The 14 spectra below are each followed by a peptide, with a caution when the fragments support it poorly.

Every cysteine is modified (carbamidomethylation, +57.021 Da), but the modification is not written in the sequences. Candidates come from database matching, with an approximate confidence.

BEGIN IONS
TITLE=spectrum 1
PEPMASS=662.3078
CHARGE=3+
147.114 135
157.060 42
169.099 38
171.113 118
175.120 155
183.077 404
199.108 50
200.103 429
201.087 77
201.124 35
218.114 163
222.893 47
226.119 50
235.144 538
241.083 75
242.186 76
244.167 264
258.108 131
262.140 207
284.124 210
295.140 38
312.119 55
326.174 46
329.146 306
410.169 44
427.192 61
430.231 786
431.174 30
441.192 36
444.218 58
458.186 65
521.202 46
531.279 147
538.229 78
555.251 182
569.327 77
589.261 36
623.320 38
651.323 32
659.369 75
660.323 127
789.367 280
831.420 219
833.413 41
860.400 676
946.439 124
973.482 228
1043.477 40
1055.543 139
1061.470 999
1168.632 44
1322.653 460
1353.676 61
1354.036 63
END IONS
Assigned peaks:
147.114 → y1
169.099 → internal PA
171.113 → internal PT-CO
183.077 → b2-H2O
199.108 → internal PT
200.103 → internal AQ
201.087 → b2
258.108 → internal QE
262.140 → y2
284.124 → internal PAD
312.119 → b3-NH3
329.146 → b3
427.192 → internal PTNN
430.231 → y4
458.186 → b4
531.279 → y5
555.251 → b5
660.323 → y6
789.367 → y7
860.400 → y8
973.482 → y9
Potential peptides:
#1 (ac)-SAQEPTNNQLAEETPADK [0.99]

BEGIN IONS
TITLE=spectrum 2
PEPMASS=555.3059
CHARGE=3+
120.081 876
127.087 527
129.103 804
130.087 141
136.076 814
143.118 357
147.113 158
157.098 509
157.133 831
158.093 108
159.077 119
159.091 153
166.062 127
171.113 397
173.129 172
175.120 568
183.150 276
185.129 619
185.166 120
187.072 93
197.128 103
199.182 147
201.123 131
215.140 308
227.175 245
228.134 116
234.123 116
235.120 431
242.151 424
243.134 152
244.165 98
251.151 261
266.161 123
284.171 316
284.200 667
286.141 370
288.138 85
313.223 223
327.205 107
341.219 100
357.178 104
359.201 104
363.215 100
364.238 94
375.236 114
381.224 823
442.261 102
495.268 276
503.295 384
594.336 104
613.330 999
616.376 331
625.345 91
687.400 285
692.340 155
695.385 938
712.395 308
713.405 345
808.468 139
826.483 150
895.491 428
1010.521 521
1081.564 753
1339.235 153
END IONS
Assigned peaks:
129.103 → y1-H2O
130.087 → y1-NH3
147.113 → y1
157.133 → a2
185.129 → b2
228.134 → internal AGV
242.151 → b3
266.161 → y2-H2O
284.171 → y2
286.141 → internal GVE
313.223 → a4
341.219 → b4
357.178 → internal AGVE
363.215 → y3-H2O
381.224 → y3
495.268 → y4
594.336 → y5
695.385 → y6
808.468 → y7
895.491 → y8
1010.521 → y9
1081.564 → y10
Potential peptides:
#1 LAGVELADSLTVNPHK [0.99]

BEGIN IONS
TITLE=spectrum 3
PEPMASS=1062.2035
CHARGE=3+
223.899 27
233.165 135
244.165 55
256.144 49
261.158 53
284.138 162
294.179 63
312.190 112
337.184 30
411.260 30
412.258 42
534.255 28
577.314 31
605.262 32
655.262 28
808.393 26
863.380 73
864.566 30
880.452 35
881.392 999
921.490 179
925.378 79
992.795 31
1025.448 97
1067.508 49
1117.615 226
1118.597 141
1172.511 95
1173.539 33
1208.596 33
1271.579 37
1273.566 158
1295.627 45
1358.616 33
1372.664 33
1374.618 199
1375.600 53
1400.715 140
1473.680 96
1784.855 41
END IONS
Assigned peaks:
863.380 → b8-H2O
881.392 → b8
921.490 → y17²⁺
1067.508 → b10
1372.664 → y26-NH3²⁺
1400.715 → y13
1784.855 → b16
Potential peptides:
#1 M(ox)IYDGLTAVSYLVADRNTLHGSGEAVLFR [0.45]

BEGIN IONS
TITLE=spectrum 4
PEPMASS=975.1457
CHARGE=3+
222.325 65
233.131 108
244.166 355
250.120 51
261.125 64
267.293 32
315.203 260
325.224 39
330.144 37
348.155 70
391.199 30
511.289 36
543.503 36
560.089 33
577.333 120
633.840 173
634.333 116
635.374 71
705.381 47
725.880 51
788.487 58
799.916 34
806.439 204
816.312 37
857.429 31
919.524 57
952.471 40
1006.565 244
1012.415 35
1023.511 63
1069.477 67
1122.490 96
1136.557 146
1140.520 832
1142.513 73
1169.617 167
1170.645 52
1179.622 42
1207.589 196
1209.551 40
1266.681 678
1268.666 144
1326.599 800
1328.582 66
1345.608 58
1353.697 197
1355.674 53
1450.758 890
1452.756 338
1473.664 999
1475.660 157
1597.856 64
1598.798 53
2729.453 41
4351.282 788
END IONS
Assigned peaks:
233.131 → internal PY-CO
244.166 → y2
261.125 → internal PY
315.203 → y3
325.224 → b3
330.144 → internal SPY-H2O
348.155 → internal SPY
391.199 → internal QYV
511.289 → b5
577.333 → y5
633.840 → y11²⁺
725.880 → y13²⁺
806.439 → y7
919.524 → y8
1006.565 → y9
1069.477 → b10
1122.490 → b11-H2O
1140.520 → b11
1169.617 → y10
1266.681 → y11
1326.599 → b12
1353.697 → y12
1450.758 → y13
1473.664 → b13
Potential peptides:
#1 KPVADQAEDDAWFPSPYSLTQYVAPK [0.99]

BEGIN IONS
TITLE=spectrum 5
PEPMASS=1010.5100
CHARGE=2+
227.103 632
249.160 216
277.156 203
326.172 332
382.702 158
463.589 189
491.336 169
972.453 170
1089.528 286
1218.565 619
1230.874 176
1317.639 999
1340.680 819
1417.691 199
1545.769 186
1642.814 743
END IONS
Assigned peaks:
227.103 → internal PE
249.160 → a2
277.156 → b2
326.172 → internal PEV
972.453 → y8-H2O
1089.528 → y9
1218.565 → y10
1317.639 → y11
1545.769 → y13
1642.814 → y14
Potential peptides:
#1 IYTPEVVEVEELEESVR [0.90]

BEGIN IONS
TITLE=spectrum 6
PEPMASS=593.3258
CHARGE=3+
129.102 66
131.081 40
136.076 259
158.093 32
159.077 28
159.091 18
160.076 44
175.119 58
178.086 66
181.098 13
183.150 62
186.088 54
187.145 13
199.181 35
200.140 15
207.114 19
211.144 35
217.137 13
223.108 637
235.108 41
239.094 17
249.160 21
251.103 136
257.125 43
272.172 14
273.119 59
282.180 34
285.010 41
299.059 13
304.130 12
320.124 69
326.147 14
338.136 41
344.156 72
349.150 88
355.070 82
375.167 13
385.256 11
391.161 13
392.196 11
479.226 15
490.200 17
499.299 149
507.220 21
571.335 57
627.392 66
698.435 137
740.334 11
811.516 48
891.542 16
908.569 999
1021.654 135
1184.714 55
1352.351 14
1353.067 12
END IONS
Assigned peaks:
131.081 → internal SA-CO
136.076 → imm Y
158.093 → y1-NH3
159.077 → internal SA
175.119 → y1
183.150 → internal LP-CO
186.088 → internal AN
200.140 → internal AK
207.114 → internal AY-CO
211.144 → internal LP
223.108 → a2
235.108 → internal AY
251.103 → b2
257.125 → internal ANA
273.119 → internal SAN
282.180 → internal PIA
320.124 → b3-H2O
338.136 → b3
344.156 → internal SANA
349.150 → internal NAY
391.161 → b4-H2O
499.299 → y4
627.392 → y5
698.435 → y6
811.516 → y7
891.542 → y8-NH3
908.569 → y8
1021.654 → y9
1184.714 → y10
Potential peptides:
#1 SYSANAYLPIAKPNLR [0.99]

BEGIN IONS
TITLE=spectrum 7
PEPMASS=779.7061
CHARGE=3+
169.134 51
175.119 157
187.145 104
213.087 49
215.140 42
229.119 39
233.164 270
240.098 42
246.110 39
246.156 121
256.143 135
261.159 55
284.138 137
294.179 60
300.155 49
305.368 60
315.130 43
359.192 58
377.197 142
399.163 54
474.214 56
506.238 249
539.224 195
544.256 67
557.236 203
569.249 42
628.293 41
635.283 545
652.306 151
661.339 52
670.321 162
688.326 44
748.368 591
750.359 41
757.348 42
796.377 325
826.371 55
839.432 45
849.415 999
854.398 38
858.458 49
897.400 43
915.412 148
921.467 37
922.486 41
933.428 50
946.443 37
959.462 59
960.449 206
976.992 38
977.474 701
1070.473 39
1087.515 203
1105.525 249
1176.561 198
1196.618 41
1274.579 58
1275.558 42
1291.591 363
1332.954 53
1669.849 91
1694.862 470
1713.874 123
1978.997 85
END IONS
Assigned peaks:
175.119 → y1
187.145 → internal TI-CO
213.087 → b2-H2O
215.140 → internal TI
229.119 → internal ID
246.110 → internal SSA
246.156 → y2
300.155 → internal AID
315.130 → internal DAQ
359.192 → internal GTIS
377.197 → y3
399.163 → b3-H2O
506.238 → y4
544.256 → y9-H2O²⁺
557.236 → b5-H2O
635.283 → y5
670.321 → b6-H2O
688.326 → b6
748.368 → y6
757.348 → b7-H2O
849.415 → y7
915.412 → b9-H2O
933.428 → b9
959.462 → y8-H2O
960.449 → y8-NH3
977.474 → y8
1087.515 → y9-H2O
1105.525 → y9
1176.561 → y10
1274.579 → y11-NH3
1291.591 → y11
Potential peptides:
#1 ETWGTISSAIDAQQTIEEMAR [0.99]

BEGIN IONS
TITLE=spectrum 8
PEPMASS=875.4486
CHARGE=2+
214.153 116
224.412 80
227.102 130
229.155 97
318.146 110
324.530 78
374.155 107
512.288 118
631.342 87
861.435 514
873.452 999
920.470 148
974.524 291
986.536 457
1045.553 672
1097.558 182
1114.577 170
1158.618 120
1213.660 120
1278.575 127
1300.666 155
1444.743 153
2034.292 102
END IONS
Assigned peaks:
512.288 → y4
873.452 → y7
986.536 → y8
1097.558 → y9-NH3
1213.660 → y10
1444.743 → y13
Potential peptides:
#1 TGFGSSVQLPTYFFAK [0.90]

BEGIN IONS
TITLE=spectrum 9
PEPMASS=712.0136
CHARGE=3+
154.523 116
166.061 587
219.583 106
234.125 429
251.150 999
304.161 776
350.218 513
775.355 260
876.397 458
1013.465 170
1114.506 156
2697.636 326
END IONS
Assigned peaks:
251.150 → b2
304.161 → y2
350.218 → b3
775.355 → y6
876.397 → y7
1013.465 → y8
1114.506 → y9
Potential peptides:
#1 IHVQGSNANVTHTINEDER [0.90]

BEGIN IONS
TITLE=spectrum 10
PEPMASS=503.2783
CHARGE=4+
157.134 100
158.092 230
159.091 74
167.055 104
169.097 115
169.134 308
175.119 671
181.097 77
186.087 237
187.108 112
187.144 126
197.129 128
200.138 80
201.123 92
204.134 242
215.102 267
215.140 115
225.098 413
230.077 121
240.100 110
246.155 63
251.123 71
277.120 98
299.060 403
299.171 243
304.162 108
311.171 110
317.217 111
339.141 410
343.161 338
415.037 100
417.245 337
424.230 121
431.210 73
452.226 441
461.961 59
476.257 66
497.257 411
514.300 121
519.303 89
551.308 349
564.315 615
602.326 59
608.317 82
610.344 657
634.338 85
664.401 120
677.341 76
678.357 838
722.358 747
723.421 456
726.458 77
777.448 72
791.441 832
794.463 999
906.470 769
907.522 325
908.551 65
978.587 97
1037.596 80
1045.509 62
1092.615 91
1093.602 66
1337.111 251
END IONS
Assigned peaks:
158.092 → y1-NH3
175.119 → y1
225.098 → b2
246.155 → y2
299.171 → internal NAL
311.171 → internal NPV
339.141 → b3
424.230 → a4
452.226 → b4
497.257 → y4
608.317 → b6
610.344 → y5
722.358 → b7
723.421 → y6
777.448 → y7-NH3
794.463 → y7
978.587 → y9
1092.615 → y10
Potential peptides:
#1 SHNIVGNPVNALALINHAR [0.99]

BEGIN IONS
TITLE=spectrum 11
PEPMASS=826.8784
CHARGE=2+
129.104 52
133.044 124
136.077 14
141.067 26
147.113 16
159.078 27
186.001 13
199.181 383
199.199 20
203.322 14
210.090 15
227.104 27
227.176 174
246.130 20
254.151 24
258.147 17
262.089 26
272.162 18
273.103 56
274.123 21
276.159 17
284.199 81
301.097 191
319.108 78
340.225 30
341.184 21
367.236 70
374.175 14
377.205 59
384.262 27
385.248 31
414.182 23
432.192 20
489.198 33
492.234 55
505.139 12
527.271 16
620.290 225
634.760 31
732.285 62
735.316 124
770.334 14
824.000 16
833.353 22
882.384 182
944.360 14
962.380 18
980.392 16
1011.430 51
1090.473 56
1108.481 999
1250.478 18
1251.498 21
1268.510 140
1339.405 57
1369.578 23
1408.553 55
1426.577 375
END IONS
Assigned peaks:
129.104 → y1-H2O
133.044 → imm C(cam)
141.067 → internal GT-H2O
147.113 → y1
159.078 → internal GT
199.181 → a2
227.104 → internal PE
227.176 → b2
254.151 → internal IGT-H2O
258.147 → y2-H2O
272.162 → internal IGT
276.159 → y2
284.199 → b3
301.097 → internal GTC-H2O
319.108 → internal GTC
367.236 → b4-H2O
374.175 → internal PEF
377.205 → y3
385.248 → b4
432.192 → internal IGTC
489.198 → internal PEFD
492.234 → y4
527.271 → b5-H2O
620.290 → y6
634.760 → y11²⁺
735.316 → y7
770.334 → y14²⁺
882.384 → y8
1011.430 → y9
1090.473 → b10
1108.481 → y10
1251.498 → y11-NH3
1268.510 → y11
1369.578 → y12
1408.553 → y13-H2O
1426.577 → y13
Potential peptides:
#1 LIGTCPEFDGADTEK [0.99]

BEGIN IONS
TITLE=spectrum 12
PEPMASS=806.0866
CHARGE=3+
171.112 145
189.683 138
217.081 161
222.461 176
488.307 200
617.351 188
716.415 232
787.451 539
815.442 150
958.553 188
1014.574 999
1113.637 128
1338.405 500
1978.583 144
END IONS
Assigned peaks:
171.112 → internal LG
217.081 → internal SE
488.307 → y4
617.351 → y5
716.415 → y6
787.451 → y7
1014.574 → y10
1113.637 → y11
Potential peptides:
#1 LLGSSIEDNSASEVGGLAVELVEK [0.90]

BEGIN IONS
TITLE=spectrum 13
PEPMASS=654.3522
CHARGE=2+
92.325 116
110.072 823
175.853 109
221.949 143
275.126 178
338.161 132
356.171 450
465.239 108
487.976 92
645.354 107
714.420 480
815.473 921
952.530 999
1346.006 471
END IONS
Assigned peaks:
110.072 → imm H
275.126 → internal HH
338.161 → b3-H2O
356.171 → b3
645.354 → precursor-H2O²⁺
714.420 → y8
815.473 → y9
952.530 → y10
Potential peptides:
#1 FAHHTGAVAIAGR [0.90]

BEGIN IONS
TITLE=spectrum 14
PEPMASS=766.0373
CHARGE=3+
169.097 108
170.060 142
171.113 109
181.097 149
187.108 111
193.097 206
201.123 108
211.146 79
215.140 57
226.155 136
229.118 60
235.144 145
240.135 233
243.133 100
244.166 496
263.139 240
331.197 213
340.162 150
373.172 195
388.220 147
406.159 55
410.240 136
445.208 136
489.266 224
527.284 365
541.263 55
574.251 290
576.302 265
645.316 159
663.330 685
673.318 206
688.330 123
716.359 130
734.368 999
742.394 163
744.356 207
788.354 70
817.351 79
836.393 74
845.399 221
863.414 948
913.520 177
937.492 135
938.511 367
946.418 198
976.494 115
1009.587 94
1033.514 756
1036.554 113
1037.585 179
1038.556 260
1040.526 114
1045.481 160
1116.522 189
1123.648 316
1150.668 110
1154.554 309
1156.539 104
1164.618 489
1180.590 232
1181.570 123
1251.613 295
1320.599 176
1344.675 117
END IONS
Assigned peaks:
169.097 → internal PA
171.113 → internal VA
201.123 → internal SL
215.140 → internal LE-CO
226.155 → y2-H2O
229.118 → internal LD
240.135 → b3-H2O
243.133 → internal LE
244.166 → y2
331.197 → y3
373.172 → b4
388.220 → y4
406.159 → internal FEE
445.208 → internal PAFE
489.266 → y5
541.263 → b6
574.251 → internal PAFEE
576.302 → y6
645.316 → y7-H2O
663.330 → y7
673.318 → internal PAFEEV
688.330 → b7
716.359 → y8-H2O
734.368 → y8
845.399 → y9-H2O
863.414 → y9
946.418 → b9
976.494 → y10
1033.514 → y11
1045.481 → b10
1116.522 → b11
1180.590 → y12
1251.613 → y13
1320.599 → b13
Potential peptides:
#1 GSLDPAFEEVAFGLEASSTGSPK [0.99]

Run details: Source organism: Verticillium dahliae JR2. Mycelium grown 72 h in potato dextrose medium; lysate GFP-Trap pull-down, glycine elution, chloroform-methanol precipitation, RapiGest, trypsin digestion, StageTip cleanup; nanoLC on PepMap C18 50 cm column, Q Exactive HF, HCD, label-free quantification. Protease used: trypsin. The mass spectrometer was Q Exactive HF. Multiply charged fragments may be listed at their singly charged m/z, since the data were charge-deconvoluted.